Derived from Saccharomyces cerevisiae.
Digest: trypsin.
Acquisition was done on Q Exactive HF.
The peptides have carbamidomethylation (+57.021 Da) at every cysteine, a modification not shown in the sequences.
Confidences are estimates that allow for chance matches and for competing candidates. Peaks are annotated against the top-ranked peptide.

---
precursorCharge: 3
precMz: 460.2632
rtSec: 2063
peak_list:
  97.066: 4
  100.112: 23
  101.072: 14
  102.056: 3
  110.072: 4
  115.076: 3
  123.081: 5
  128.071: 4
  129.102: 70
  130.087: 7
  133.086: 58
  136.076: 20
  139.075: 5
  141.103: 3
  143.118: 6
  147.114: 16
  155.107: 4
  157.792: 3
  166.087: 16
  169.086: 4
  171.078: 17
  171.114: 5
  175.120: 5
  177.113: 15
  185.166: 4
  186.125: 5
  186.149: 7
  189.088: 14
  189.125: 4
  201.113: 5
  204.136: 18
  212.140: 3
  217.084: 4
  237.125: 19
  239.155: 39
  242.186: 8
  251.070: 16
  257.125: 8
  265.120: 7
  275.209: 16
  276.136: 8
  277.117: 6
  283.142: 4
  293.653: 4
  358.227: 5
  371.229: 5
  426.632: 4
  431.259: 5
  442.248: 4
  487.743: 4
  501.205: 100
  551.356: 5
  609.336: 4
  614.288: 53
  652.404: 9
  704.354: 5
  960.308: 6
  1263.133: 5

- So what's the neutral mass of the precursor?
  First m/z − 1.00728, then × 3: 1377.768 Da.

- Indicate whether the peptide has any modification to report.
  The answer is no.

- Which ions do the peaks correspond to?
  501.205 [b4], 129.102 [y1-H2O], 614.288 [b5], 136.076 [immonium Y], 275.209 [y2], 147.114 [y1], 652.404 [y5], 130.087 [y1-NH3], 551.356 [y4]

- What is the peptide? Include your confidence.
  DRNDLITYLKK, very strong, 99%

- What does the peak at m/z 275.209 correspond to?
  m/z 275.209 is due to y2, that is, the last 2 residues (KK), charge 1+.

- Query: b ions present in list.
  b4 and b5.

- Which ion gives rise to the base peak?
  m/z 501.205 is identified as b4, representing the first 4 residues (DRND), charge 1+.